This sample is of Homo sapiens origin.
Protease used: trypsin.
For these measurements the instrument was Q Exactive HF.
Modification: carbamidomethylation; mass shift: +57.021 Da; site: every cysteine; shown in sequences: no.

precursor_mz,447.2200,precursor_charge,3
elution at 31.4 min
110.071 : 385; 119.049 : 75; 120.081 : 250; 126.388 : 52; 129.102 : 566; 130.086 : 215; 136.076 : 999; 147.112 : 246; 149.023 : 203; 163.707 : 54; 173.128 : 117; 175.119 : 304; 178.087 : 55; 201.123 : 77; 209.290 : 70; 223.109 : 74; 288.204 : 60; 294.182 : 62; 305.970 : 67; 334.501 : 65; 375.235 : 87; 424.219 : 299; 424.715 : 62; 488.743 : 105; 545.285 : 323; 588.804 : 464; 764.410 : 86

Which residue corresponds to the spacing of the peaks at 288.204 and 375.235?
Observed difference: 87.031. Matching residue: serine (S). Residue mass: 87.032.

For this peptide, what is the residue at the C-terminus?
Arginine (R).

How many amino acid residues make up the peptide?
11 amino acid residues.

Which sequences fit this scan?
- YSLQNTEESLR [99%]

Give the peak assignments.
ion	m/z
Y immonium	136.076
y1	175.119
a2	223.109
y2	288.204
y3	375.235
y7^2	424.715
y8^2	488.743
y9^2	545.285
y10^2	588.804

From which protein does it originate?
Centromere protein M (CENPM, Q9NSP4), residues 76 to 86.

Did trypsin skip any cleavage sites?
No site was missed.